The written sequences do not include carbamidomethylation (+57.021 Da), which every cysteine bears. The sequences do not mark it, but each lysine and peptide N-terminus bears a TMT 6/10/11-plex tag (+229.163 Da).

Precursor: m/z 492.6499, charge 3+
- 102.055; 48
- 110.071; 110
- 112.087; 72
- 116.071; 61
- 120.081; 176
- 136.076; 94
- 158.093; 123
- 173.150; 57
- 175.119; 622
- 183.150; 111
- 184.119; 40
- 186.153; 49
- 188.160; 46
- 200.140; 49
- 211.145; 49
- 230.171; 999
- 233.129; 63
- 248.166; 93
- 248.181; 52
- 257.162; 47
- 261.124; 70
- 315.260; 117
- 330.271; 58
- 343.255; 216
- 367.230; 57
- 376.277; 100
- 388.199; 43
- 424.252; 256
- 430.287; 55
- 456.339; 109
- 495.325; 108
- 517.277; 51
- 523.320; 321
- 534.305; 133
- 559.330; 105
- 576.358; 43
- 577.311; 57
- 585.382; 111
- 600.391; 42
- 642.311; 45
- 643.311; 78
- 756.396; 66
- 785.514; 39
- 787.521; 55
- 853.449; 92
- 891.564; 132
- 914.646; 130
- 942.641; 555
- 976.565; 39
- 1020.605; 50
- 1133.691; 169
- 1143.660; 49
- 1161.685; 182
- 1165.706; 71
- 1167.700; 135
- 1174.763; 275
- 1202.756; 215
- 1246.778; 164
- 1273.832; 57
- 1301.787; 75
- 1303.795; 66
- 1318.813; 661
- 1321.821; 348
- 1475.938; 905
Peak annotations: 175.119 is y1 +R; 534.305 is y4 +PYV; 891.564 is y5 +K; 1020.605 is y6 +E; 1133.691 is y7 +L; 343.255 is b1 +L; 456.339 is b2 +L; 585.382 is b3 +E; 942.641 is b4 +K; 1202.756 is b6 +PY; 158.093 is y1-17; 257.162 is y2-17; 517.277 is y4-17; 315.260 is a1; 914.646 is a4; 1174.763 is a6; 1475.938 is precursor; 600.391 is internal LEK; 102.055 is imm. E; 112.087 is imm. R-17; 136.076 is imm. Y; 230.171 is whole tag
Candidates: {"LLEKPYVR": 0.99}
Modified residues: only the fixed ones
Molecular formula: C64[13C]8H120N14[15N]2O16
Calculated mass: 1474.9277 Da
Share of listed intensity explained: 54%
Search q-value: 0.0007
Protein: Protein PRRC2C (PRRC2C, Q9Y520)
Location: 1317-1324
Protein's organism: Homo sapiens
Observed mass: 1474.928 Da
Stretches of unproven order: P5-Y6

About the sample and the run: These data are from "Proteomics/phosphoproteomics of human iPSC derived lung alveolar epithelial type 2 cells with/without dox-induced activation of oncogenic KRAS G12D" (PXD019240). This sample is of Homo sapiens origin. Conditions of this sample: strain: iPSC line with NKX2-1 GFP and SFTPC tdTomato reporters; material: iPSC-derived alveolar epithelial type 2 cells; genotype: doxycycline-inducible KRAS G12D in AAVS1; extract: whole proteome; tmt mix: doxycycline vs vehicle. Digestion was done with trypsin. Note that the instrument was Q Exactive HF-X. Fragment peaks have been charge-reduced to 1+ wherever their charge could be determined.